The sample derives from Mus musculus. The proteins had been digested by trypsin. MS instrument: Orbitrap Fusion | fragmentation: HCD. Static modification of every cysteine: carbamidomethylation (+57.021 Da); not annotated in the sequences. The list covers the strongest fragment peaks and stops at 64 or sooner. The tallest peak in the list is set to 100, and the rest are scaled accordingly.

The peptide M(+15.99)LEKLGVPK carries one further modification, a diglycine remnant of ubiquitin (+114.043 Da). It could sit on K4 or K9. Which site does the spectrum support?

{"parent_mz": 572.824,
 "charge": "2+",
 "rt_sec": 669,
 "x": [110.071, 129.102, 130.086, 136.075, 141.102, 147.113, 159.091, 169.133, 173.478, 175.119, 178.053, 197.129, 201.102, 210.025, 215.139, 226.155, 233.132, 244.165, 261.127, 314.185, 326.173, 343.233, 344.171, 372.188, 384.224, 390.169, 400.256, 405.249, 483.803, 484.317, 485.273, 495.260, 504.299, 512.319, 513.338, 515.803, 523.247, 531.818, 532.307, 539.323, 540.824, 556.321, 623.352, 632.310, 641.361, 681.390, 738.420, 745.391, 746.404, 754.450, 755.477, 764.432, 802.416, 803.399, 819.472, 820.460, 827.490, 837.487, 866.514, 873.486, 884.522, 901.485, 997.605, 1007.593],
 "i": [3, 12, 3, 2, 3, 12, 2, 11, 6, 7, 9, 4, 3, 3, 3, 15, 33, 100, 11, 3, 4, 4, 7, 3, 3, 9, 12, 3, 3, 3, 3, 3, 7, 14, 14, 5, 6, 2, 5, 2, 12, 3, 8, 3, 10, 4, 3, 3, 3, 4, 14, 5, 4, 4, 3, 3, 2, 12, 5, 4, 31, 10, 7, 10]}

The site turns out to be K4: M(+15.99)LEK(+114.04)LGVPK. The fragment evidence, y2 at 244.165, y4 at 400.256 and y5 at 513.338, agrees with K4 but not with K9.

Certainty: 99%
Fragment matches: 129.10 is y1-H2O; 130.09 is y1-NH3; 147.11 is y1; 197.13 is b2-CH4SO; 226.16 is y2-H2O; 233.13 is a2; 244.17 is y2; 261.13 is b2; 326.17 is b3-CH4SO; 343.23 is y3; 372.19 is internal-EK(+114.04); 390.17 is b3; 400.26 is y4; 485.27 is internal-LEK(+114.04); 512.32 is internal-K(+114.04)LGV; 513.34 is y5; 540.82 is prec-CH4SO++; 632.31 is b4; 681.39 is b5-CH4SO; 738.42 is b6-CH4SO; 745.39 is b5; 755.48 is y6; 802.42 is b6; 837.49 is b7-CH4SO; 866.51 is y7-H2O; 873.49 is a7; 884.52 is y7; 901.49 is b7; 997.61 is y8